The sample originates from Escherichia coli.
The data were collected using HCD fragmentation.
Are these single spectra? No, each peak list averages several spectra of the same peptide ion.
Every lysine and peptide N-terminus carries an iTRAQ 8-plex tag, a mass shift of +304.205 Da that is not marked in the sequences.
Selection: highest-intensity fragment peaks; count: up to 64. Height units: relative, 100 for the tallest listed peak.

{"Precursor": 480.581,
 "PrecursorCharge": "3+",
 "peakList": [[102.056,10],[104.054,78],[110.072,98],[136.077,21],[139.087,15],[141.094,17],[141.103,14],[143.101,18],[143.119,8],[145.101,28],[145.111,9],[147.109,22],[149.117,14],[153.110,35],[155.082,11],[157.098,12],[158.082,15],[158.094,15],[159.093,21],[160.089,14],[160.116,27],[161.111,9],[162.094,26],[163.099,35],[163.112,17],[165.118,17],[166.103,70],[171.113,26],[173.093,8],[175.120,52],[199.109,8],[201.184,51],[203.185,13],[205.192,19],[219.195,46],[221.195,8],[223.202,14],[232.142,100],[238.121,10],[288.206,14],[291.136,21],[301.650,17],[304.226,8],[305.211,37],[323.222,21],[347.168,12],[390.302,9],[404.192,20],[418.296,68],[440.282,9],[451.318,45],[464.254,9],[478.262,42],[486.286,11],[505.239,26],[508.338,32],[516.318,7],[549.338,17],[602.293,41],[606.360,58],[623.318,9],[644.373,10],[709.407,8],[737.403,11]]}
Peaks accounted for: 232.142 = y2; 104.054 = immonium M; 418.296 = b1; 606.360 = b3; 175.120 = y1; 602.293 = y6; 305.211 = cleaved tag; 505.239 = y5; 404.192 = y4; 301.650 = y6^2+; 549.338 = b2; 158.094 = y1-17; 347.168 = y3; 737.403 = b4; 390.302 = a1; 709.407 = a4
Peptide candidates:
  LMGMTPTGN(+0.98)GR (prob. 0.99)
Formula: C52[13C]7H102N17[15N]O19S2
Monoisotopic mass: 1438.7215 Da
Taxon: Escherichia coli
Residues the ladder does not order: none